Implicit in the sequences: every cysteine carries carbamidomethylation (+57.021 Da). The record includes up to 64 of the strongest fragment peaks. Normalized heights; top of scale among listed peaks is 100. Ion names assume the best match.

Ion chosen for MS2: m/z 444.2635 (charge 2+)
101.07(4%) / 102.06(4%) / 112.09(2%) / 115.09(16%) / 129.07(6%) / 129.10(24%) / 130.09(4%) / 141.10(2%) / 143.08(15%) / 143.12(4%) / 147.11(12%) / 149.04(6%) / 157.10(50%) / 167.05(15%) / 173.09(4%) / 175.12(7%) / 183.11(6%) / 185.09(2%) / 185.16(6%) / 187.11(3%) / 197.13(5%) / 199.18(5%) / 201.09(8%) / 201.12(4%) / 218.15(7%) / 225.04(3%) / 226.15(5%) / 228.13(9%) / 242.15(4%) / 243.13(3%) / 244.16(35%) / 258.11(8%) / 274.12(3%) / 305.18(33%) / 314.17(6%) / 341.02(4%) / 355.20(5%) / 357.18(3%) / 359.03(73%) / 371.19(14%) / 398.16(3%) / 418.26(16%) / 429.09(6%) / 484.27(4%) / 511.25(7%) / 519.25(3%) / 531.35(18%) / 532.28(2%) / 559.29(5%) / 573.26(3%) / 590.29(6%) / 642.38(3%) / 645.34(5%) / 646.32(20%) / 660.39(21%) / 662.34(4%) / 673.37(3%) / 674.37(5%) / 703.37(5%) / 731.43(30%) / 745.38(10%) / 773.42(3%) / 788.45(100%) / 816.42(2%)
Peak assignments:
mz,ion
147.11,y1 +K
218.15,y2 +A
305.18,y3 +S
418.26,y4 +I
531.35,y5 +L
660.39,y6 +E
731.43,y7 +A
788.45,y8 +G
157.10,b2 +VG
228.13,b3 +A
357.18,b4 +E
130.09,y1-NH3
201.12,y2-NH3
642.38,y6-H2O
129.10,a2
101.07,internal-GA-CO
129.07,internal-GA
173.09,internal-AE-CO
201.09,internal-AE
243.13,internal-EL
258.11,internal-GAE
314.17,internal-AEL
371.19,internal-GAEL
102.06,imm. E
Ranking:
* VGAELISAK (99%)
Mods: none
Monoisotopic mass: 886.5124 Da
Precursor mass error: +0.1 ppm
Intensity explained: 55%
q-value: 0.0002
Order taken from the database: none
Probable second peptide in the scan: AAVSWEPK, 2+, precursor 444.23. Ions: b2 143.08, b3 242.15, y2 244.16, y4 559.29, y5 646.32, y6 745.38

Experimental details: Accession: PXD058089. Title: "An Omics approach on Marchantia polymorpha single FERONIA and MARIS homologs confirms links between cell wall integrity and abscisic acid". Material from Marchantia polymorpha was analysed. Conditions of this sample: run type: fraction series; material: thallus with rhizoids; pooled conditions: Tak-1, Tak-2, Mpfer-1, Mpmri-1; extract: strong cation exchange fractionation; fraction: SCX fraction 6. The proteins were cleaved with trypsin. The fragmentation method was HCD, and the measurements were made on Q Exactive Plus.